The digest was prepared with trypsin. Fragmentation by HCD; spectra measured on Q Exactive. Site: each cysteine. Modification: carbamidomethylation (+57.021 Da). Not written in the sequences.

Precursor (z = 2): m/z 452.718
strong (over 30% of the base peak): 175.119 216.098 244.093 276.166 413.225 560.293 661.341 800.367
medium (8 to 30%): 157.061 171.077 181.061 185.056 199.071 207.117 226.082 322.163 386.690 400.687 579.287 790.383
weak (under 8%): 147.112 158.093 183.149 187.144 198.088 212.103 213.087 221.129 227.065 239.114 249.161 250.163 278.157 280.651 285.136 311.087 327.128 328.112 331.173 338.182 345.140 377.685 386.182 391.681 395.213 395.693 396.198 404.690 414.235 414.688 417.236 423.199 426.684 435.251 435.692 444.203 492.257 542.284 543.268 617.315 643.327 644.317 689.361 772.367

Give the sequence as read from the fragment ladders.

For the precursor at m/z 452.718 in charge state 2+, the neutral mass is 903.421 Da.

The y series goes from the C-terminus, and its starting value is water plus a proton (19.018):
y1 175.119: +156.101 = R
y2 276.166: +101.047 = T
y3 413.225: +137.059 = H
y4 560.293: +147.068 = F
y5 661.341: +101.048 = T
y6 790.383: +129.042 = E
Interval from the last y ion to the full peptide (MH+): 114.05 = N

The b-ion series, read from the N-terminus, with a start of 1.007 (one proton):
b2 244.093: +243.086 = perhaps D + Q, or E + N, or G + W (order unknown)
b3 345.140: +101.047 = T

Spectrum assigned to NETFHTR (calc. 903.420 Da).

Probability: 99%
Annotated peaks:
* 158.093 = y1-NH3
* 175.119 = y1
* 216.098 = a2
* 226.082 = b2-H2O
* 227.065 = b2-NH3
* 239.114 = internal-HT
* 244.093 = b2
* 276.166 = y2
* 280.651 = y4^2+
* 285.136 = internal-FH
* 327.128 = b3-H2O
* 328.112 = b3-NH3
* 331.173 = y5^2+
* 345.140 = b3
* 386.182 = internal-TFH
* 386.690 = y6-H2O^2+
* 395.213 = y3-H2O
* 395.693 = y6^2+
* 396.198 = y3-NH3
* 413.225 = y3
* 444.203 = precursor-NH3^2+
* 542.284 = y4-H2O
* 543.268 = y4-NH3
* 560.293 = y4
* 643.327 = y5-H2O
* 644.317 = y5-NH3
* 661.341 = y5
* 772.367 = y6-H2O
* 790.383 = y6